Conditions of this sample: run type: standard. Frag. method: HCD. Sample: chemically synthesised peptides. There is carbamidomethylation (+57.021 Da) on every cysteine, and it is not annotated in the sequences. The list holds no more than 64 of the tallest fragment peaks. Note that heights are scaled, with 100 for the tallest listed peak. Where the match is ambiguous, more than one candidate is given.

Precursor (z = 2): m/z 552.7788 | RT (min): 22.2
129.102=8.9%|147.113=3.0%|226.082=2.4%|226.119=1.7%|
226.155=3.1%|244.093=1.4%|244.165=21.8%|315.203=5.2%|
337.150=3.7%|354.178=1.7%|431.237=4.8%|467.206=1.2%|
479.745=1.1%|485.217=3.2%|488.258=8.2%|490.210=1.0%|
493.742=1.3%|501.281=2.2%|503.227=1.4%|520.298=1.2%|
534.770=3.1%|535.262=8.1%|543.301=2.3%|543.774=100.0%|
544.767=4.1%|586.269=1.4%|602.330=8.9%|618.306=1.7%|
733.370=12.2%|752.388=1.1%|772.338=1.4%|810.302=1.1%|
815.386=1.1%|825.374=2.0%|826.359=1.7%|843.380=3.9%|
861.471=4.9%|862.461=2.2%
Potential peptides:
1) ENKMTWAPK (0.99)
Mods: none | Calculated mass: 1103.5434 Da | Mass error: -0.3 ppm | Intensity explained: 84%
Identified fragments:
129.10  y1-H2O
147.11  y1
226.08  b2-H2O
226.16  y2-H2O
244.09  b2
244.17  y2
315.20  y3
354.18  b3-H2O
431.24  y7++
479.75  y8-NH3++
485.22  b4-H2O
488.26  y8++
490.21  internal MTWA
501.28  y4
503.23  b4
543.77  precursor-H2O++
586.27  b5-H2O
602.33  y5
733.37  y6
772.34  b6-H2O
843.38  b7-H2O
861.47  y7